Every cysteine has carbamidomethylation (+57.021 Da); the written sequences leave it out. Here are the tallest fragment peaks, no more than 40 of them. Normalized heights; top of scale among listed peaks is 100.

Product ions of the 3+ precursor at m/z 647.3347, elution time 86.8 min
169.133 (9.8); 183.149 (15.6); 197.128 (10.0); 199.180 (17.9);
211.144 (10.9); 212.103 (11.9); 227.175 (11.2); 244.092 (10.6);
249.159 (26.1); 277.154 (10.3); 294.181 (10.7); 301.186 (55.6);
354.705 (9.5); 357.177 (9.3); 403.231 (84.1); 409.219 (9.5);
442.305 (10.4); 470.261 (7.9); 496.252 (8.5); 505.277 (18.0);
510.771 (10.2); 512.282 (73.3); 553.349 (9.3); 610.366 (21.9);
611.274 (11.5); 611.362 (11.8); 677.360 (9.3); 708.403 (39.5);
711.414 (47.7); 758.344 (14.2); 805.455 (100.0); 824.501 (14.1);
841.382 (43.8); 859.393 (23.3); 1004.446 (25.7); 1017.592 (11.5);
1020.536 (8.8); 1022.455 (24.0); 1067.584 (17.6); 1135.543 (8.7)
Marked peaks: 301.19: y3 +PGK, 512.28: y5 +PN, 708.40: y7 +PV, 354.71: y7²⁺, 805.46: y8 +P, 403.23: y8²⁺, 409.22: b4, 496.25: b5 +S, 611.27: b6 +D, 758.34: b7 +F, 859.39: b8 +T, 1022.46: b9 +Y, 1135.54: b10 +L, 841.38: b8-H2O, 1004.45: b9-H2O, 169.13: internal PV-CO, 183.15: internal LP-CO, 197.13: internal PV, 211.14: internal LP, 212.10: internal PN, 249.16: internal YL-CO, 277.15: internal YL, 294.18: internal PPV, 505.28: internal PPVPN
First choice: AVTHSDFTYLPPVPNPGK, confident, 99%
Formula: C90H134N22O26 | Monoisotopic mass: 1938.9840 Da | Precursor mass error: -0.9 ppm | Share of listed intensity explained: 74% | Cleavages seen: 10 of 17 | Source protein: Fumarylacetoacetate hydrolase family protein (SPOA0025, Q5LLJ3) | Position in protein: 55-72 | Protein's organism: Ruegeria pomeroyi | Observed mass: 1938.982 Da | Residues whose order the peaks leave open: A1-H4, P12-V13, P14-N15, P16-K18

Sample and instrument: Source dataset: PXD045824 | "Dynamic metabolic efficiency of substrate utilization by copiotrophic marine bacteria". Organisms in this study: Alteromonas macleodii and Ruegeria pomeroyi DSS-3. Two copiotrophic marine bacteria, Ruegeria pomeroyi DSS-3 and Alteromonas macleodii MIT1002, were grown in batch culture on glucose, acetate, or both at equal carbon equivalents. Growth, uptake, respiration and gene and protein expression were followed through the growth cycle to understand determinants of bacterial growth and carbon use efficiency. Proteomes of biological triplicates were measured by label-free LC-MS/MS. Experimental condition: strain: DSS-3; material: cells; medium: acetate. enzyme=trypsin. The measurements were made on Orbitrap Fusion.